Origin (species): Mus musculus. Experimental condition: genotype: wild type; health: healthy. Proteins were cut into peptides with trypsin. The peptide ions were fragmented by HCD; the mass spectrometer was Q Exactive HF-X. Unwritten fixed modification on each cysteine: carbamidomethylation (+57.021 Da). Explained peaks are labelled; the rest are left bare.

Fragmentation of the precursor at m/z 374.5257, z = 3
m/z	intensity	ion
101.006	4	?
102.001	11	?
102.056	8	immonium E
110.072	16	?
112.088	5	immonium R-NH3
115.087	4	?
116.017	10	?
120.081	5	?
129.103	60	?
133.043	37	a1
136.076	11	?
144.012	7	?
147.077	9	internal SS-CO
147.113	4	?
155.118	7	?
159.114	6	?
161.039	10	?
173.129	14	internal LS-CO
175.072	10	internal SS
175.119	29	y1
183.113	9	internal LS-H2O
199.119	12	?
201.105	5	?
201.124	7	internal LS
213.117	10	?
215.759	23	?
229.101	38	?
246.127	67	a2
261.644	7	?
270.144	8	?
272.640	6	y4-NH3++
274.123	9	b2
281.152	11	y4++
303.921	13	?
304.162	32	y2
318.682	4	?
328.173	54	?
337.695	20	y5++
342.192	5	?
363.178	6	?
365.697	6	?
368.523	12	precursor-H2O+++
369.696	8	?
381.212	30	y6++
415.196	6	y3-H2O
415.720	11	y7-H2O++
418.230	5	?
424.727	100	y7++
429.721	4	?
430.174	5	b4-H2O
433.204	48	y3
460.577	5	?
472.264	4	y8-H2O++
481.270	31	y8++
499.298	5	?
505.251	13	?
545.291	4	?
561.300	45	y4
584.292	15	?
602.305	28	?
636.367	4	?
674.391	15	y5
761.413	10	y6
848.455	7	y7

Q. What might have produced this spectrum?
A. CLSSLKEER (confident)

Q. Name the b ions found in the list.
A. b2.

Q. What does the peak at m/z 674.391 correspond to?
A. The peak at m/z 674.391 is y5: the last 5 residues (LKEER), charge 1+.

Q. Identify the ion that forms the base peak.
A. The ion y7++ accounts for m/z 424.727: the last 7 residues (SSLKEER), charge 2+.

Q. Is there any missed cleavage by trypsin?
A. 1, C-terminal to K6.